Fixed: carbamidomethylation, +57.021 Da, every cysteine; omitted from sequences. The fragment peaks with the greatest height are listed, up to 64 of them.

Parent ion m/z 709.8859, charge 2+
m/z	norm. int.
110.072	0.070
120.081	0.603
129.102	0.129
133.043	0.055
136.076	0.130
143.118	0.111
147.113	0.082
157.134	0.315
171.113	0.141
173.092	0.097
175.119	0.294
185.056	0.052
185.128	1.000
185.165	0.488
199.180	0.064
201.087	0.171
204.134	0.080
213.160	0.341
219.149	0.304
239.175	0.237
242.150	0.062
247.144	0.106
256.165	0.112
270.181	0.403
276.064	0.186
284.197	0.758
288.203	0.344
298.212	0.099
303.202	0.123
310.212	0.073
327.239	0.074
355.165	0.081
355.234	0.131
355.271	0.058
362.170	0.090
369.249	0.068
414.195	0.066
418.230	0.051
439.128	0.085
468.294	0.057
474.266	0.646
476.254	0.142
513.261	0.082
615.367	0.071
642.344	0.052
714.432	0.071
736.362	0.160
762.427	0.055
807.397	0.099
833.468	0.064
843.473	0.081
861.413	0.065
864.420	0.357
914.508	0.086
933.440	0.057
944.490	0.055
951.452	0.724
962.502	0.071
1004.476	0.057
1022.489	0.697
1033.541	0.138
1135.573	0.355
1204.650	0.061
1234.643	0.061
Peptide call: LAVLASGAFDGEIR
P(correct): 99%
Formula: C63H103N17O20
Intensity explained: 64%
Bonds covered: 10 of 13
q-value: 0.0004
Assignments:
ion	m/z
imm F	120.081
internal AV-CO	143.118
a2	157.134
internal AV	171.113
y1	175.119
b2	185.128
internal VL-CO	185.165
internal VL	213.160
b3	284.197
y2	288.203
internal AVLA	355.234
y4	474.266
y6	736.362
y7	807.397
y8	864.420
y9-H2O	933.440
y9	951.452
y10-H2O	1004.476
y10	1022.489
y11	1135.573
y12	1234.643

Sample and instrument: Species listed for the study: Spodoptera frugiperda and Trichoplusia ni. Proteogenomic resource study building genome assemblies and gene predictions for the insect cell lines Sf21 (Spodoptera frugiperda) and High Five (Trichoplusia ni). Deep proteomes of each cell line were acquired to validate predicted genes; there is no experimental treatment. Sample conditions: strain: Sf21; material: cells; extract: tryptic peptides, high pH reversed-phase prefractionated; method: MaxQuant Andromeda peak list, HCD FTMS. The digesting enzyme was trypsin. Peaks come from MaxQuant's processed lists, in which most multiply charged fragments are given as 1+.